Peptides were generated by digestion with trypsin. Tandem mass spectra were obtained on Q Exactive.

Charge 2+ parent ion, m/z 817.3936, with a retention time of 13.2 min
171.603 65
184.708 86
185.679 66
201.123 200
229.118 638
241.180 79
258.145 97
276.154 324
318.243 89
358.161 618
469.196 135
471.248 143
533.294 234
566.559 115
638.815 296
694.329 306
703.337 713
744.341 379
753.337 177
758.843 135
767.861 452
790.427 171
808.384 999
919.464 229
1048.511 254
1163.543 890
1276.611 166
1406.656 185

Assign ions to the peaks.
276.154 y2 +EK, 533.294 y4 +KE, 790.427 y6 +KE, 919.464 y7 +E, 1048.511 y8 +E, 1163.543 y9 +D, 1276.611 y10 +I, 638.815 y10++, 703.337 y11++ +E, 767.861 y12++ +E, 229.118 b2 +VE, 358.161 b3 +E, 471.248 b4 +I, 744.341 b12++, 258.145 y2-H2O, 694.329 y11-H2O++, 758.843 y12-H2O++, 201.123 a2, 808.384 parent-H2O++

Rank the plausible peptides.
* VEEIDEEKEKEEK (99%)

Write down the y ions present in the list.
y2, y4, y6, y7, y8, y9, y10, y11 and y12.

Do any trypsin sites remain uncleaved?
It contains 2, located after K8 and K10.

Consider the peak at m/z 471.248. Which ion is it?
That peak, m/z 471.248, is b4: the first 4 residues (VEEI), charge 1+.